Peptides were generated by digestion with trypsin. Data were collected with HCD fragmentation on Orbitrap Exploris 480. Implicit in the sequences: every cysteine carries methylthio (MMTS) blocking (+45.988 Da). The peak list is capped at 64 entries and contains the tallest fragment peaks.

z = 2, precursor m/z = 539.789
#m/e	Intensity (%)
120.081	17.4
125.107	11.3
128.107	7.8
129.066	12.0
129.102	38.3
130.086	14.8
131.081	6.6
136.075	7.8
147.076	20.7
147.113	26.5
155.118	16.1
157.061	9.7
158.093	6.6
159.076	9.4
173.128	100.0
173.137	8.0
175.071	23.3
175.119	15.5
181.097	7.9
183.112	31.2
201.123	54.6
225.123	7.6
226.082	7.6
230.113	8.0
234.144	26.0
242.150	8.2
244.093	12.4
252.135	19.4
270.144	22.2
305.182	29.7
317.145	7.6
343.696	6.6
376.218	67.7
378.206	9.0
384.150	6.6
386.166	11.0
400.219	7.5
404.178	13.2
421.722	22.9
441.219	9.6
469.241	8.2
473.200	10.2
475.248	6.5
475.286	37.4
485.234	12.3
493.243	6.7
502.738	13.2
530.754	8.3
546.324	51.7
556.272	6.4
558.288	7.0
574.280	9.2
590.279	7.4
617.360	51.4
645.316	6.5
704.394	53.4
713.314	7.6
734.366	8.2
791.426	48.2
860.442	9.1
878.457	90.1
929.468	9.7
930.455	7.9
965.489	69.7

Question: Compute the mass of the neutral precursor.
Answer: First m/z − 1.00728, then × 2: 1077.563 Da.

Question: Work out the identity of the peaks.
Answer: 147.113 is y1 +K, 234.144 is y2 +S, 305.182 is y3 +A, 376.218 is y4 +A, 475.286 is y5 +V, 546.324 is y6 +A, 617.360 is y7 +A, 704.394 is y8 +S, 791.426 is y9 +S, 878.457 is y10 +S, 965.489 is y11 +S, 201.123 is b2 +LS, 129.102 is y1-H2O, 130.086 is y1-NH3, 343.696 is y8-H2O^2, 860.442 is y10-H2O, 183.112 is b2-H2O, 270.144 is b3-H2O, 173.128 is a2, 131.081 is int SA-CO, 147.076 is int SS-CO, 157.061 is int SS-H2O, 159.076 is int SA, 175.071 is int SS, 230.113 is int SAA, 242.150 is int AAV, 317.145 is int SSAA

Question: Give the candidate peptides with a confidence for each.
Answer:
1. LSSSSAAVAASK (confidence 99%)

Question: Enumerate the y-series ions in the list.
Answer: y1, y2, y3, y4, y5, y6, y7, y8, y9, y10 and y11.

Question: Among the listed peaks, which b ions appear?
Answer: b2.

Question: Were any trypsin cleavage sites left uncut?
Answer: Zero.

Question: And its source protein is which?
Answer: Uncharacterized protein (AXG93_4456s1020, A0A176VQP5), residues 82 to 93.